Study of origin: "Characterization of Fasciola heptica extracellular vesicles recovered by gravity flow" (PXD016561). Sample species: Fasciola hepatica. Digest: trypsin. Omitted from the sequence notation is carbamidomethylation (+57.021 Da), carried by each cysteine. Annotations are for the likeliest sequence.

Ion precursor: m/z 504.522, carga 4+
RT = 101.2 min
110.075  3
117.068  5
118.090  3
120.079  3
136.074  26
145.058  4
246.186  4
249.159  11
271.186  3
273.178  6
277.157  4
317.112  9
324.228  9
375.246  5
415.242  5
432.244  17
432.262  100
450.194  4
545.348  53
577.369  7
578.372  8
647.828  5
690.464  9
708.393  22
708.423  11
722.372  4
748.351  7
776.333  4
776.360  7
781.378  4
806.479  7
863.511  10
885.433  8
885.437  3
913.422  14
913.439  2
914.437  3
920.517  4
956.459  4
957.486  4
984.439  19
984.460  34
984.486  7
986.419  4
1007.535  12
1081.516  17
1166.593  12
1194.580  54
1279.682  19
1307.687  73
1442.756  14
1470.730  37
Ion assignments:
ion	m/z
y3 +SLR	375.246
y4 +G	432.262
y5 +L	545.348
y5(2+)	273.178
y6 +Y	708.423
b7	776.360
b8 +H	913.422
b9 +A	984.460
b10 +P	1081.516
b11 +L	1194.580
b12 +L	1307.687
b13 +Y	1470.730
y4-NH3	415.242
a8	885.433
a9	956.459
a12	1279.682
a13	1442.756
int LY	277.157
immonium H	110.075
immonium Y	136.074
Sequence: RALSMGCHAPLLYLGSLR [90%]
Mods: only the fixed ones | Formula: C88H147N27O23S2 | Intensity explained: 68% | Cleavages seen: 9 of 17 | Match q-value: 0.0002 | Neutral mass: 2014.059 Da | Order taken from the database: R1-C7, S16-R18